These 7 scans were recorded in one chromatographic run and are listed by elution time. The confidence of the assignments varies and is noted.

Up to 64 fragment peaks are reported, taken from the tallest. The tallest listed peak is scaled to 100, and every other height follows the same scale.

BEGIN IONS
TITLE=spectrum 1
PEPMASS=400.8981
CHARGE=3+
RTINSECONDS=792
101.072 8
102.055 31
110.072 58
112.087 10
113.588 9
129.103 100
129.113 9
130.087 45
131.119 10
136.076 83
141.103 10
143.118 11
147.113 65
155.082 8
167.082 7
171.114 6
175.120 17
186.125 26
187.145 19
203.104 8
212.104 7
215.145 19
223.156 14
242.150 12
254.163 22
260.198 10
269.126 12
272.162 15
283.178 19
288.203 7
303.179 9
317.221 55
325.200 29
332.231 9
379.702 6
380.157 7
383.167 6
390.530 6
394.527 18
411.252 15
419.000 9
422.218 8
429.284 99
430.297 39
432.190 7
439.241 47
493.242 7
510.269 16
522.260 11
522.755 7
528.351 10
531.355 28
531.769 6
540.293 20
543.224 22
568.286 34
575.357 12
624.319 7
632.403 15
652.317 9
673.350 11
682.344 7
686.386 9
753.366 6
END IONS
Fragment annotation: y1 (147.113); y2 (260.198); y3 (317.221); y4 (430.297); y5 (531.355); y6 (632.403); b2 (254.163); b3 (325.200); b4 (439.241); b5 (568.286); y1-18 (129.103); y1-17 (130.087); b4-17 (422.218); b6-17 (652.317); b7-17 (753.366); a1 (129.113); a5 (540.293); internal TIG (272.162); Imm-E (102.055); Imm-R-17 (112.087)
Assignment: RPANETTIGLK via the M+1 peak
Certainty: 0.99
Bond coverage: 9 of 10
Source protein: Protoporphyrinogen oxidase (HEM14, P40012)
Position in protein: 306-316

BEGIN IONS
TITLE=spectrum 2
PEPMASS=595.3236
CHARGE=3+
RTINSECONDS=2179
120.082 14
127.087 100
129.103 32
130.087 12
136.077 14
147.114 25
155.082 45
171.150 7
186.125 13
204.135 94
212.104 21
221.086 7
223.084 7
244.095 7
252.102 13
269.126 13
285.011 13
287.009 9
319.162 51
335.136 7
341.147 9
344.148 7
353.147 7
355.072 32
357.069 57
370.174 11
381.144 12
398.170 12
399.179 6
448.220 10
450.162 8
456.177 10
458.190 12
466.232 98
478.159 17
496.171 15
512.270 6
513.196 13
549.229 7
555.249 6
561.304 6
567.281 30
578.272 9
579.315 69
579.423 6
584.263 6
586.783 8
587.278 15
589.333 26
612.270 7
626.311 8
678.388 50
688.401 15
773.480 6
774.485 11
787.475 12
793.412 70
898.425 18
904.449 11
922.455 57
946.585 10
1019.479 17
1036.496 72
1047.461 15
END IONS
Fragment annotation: y1 (147.114); y6 (589.333); y7 (688.401); y8 (787.475); b3 (399.179); b4 (512.270); b5 (626.311); b8 (898.425); y1-18 (129.103); y1-17 (130.087); Imm-F (120.082)
Assignment: NHFLNSNAVVVGTGNIK
Certainty: 0.90
Bond coverage: 8 of 16
Source protein: Cytochrome b-c1 complex subunit 1, mitochondrial (COR1, P07256)
Position in protein: 199-215
Termini: one end was not made by the enzyme

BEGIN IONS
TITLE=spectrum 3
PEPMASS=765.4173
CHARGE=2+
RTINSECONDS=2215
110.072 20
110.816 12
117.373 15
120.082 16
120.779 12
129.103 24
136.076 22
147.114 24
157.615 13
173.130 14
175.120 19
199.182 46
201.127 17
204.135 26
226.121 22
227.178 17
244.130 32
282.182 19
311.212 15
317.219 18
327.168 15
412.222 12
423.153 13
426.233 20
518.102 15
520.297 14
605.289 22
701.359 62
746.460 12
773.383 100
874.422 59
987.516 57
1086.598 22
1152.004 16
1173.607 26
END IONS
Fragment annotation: y1 (147.114); y2 (204.135); y6 (605.289); y8 (773.383); y9 (874.422); y10 (987.516); y11 (1086.598); y12 (1173.607); b3 (244.130); b3-18 (226.121); b5-18 (426.233); a2 (129.103)
Assignment: VGSLSVITPATANN(deam)GK
Certainty: 0.95
Bond coverage: 9 of 15
Source protein: Aspartate aminotransferase, mitochondrial (AAT1, Q01802)
Position in protein: 295-310

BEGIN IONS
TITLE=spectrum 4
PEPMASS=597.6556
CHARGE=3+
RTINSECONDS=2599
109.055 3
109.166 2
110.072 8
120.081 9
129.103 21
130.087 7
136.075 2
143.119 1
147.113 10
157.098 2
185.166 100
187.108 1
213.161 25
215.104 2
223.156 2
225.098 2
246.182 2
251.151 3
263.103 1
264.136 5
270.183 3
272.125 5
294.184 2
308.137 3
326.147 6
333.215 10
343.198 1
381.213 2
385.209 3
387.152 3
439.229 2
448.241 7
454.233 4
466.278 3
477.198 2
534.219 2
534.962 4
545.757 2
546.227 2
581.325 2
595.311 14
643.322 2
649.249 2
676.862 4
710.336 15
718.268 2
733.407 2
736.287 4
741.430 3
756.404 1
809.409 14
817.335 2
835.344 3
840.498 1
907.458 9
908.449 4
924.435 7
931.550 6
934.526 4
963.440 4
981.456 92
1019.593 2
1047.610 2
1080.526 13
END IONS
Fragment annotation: y1 (147.113); y2 (294.184); y3 (381.213); y5 (581.325); y8 (907.458); y8^2 (454.233); y12^2 (676.862); y13^2 (733.407); y14^3 (534.962); b3 (326.147); b4 (439.229); b6 (643.322); b7 (756.404); y1-18 (129.103); y1-17 (130.087); b3-18 (308.137); Imm-H (110.072); Imm-F (120.081)
Assignment: TSHLFGLKPNDTVSFK
Certainty: 0.99
Bond coverage: 10 of 15
Source protein: NADH-cytochrome b5 reductase 2 (MCR1, P36060)
Position in protein: 131-146
Termini: one end was not made by the enzyme

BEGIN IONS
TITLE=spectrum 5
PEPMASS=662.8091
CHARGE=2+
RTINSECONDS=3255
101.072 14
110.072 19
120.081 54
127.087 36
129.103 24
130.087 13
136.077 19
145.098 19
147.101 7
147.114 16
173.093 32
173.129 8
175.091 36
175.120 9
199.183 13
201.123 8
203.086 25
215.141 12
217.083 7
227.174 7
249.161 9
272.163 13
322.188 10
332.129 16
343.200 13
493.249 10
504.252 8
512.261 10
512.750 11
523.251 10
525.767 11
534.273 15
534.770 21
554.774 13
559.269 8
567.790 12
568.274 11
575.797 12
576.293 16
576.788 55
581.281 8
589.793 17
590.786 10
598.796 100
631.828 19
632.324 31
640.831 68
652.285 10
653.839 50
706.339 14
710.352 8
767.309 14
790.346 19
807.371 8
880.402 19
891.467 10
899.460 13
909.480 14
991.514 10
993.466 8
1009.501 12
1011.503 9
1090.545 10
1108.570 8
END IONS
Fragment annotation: y1 (147.114); y5 (652.285); y6 (767.309); y7 (880.402); y8 (993.466); b2 (203.086); b3 (332.129); y1-18 (129.103); y1-17 (130.087); a2 (175.091)
Assignment: AMELLDENMMK
Certainty: 0.85
Bond coverage: 6 of 10
Source protein: D-lactate dehydrogenase [cytochrome] 1, mitochondrial (DLD1, P32891)
Position in protein: 360-370
Termini: one end was not made by the enzyme

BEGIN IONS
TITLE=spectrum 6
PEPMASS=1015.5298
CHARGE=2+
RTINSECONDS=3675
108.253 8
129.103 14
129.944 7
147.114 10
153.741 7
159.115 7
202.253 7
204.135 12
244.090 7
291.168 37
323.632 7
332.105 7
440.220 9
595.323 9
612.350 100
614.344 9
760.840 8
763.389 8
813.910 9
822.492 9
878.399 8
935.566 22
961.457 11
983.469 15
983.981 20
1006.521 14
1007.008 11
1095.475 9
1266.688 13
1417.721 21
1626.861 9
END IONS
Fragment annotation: y1 (147.114); y2 (204.135); y3 (291.168); y7 (763.389); y8 (878.399); y13 (1417.721); b5 (612.350); b7 (822.492); b8 (935.566); b11 (1266.688); y1-18 (129.103); b5-17 (595.323); p-17^2 (1006.521)
Assignment: RLNLDPLLTDDMNNLSGK via the M+1 peak
Certainty: 0.90
Bond coverage: 8 of 17
Source protein: Mitochondrial inner membrane m-AAA protease component YTA10 (AFG3, P39925)
Position in protein: 475-492

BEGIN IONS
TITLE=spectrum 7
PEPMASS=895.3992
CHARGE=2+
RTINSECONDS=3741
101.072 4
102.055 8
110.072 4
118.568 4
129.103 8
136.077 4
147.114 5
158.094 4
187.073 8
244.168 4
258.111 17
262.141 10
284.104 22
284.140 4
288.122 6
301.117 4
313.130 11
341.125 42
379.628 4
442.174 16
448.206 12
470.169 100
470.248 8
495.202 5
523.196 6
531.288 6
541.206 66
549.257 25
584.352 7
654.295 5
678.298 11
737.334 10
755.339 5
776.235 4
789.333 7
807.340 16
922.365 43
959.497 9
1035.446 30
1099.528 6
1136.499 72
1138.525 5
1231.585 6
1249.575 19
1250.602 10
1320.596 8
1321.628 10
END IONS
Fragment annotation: y1 (147.114); y2 (262.141); y4 (448.206); y5 (549.257); y6 (678.298); y7 (807.340); y8 (922.365); y9 (1035.446); y10 (1136.499); y11 (1249.575); b2 (284.104); b3 (341.125); b4 (470.169); b5 (541.206); b6 (654.295); b7 (755.339); y1-18 (129.103); y7-18 (789.333); y11-18 (1231.585); b5-18 (523.196); b7-18 (737.334); a3 (313.130); a4 (442.174); internal GE (187.073); internal GEA (258.111); internal ETG (288.122); Imm-E (102.055)
Assignment: WN(-nh3)GEALTIDEETGEDK
Certainty: 0.65

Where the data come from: Organism of origin: Saccharomyces cerevisiae. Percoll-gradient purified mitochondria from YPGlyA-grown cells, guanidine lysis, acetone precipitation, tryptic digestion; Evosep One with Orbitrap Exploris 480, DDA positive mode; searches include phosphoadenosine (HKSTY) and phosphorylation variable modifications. For digestion, trypsin was used. Fragmentation was done with HCD.